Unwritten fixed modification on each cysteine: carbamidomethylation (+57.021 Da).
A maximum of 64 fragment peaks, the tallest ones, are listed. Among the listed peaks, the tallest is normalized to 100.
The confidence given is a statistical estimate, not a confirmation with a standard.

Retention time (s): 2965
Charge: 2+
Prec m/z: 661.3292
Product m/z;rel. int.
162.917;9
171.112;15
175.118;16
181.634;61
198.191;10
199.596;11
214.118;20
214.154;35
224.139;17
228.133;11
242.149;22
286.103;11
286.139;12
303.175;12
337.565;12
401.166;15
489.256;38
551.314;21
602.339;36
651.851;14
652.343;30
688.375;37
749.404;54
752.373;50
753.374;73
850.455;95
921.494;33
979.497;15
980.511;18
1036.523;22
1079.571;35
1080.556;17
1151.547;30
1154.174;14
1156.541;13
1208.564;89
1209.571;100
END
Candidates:
* IGDDATFLWQR [high]
PTMs: none | Molecular formula: C60H88N16O18 | Monoisotopic mass: 1320.6463 Da | Precursor error: -1.8 ppm | Cleavages seen: 10 of 10 | Source protein: Metal resistance protein YCF1 (YCF1, P39109) | Location: 628-638 | Species: Saccharomyces cerevisiae | Neutral mass: 1320.644 Da | Peptide ends: one end was not made by the enzyme
Explained peaks:
mz,ion
171.112,b2
175.118,y1
286.139,b3
303.175,y2
401.166,b4
489.256,y3
602.339,y4
749.404,y5
850.455,y6
921.494,y7
1036.523,y8
1151.547,y9
1208.564,y10
1209.571,y10 13C

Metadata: Sample source (organism): Saccharomyces cerevisiae. Conditions of this sample: strain: BY4741; material: isolated vacuoles; genotype: wild type; time: stationary phase. Proteolysis was carried out with trypsin. Setup: Orbitrap Eclipse, HCD.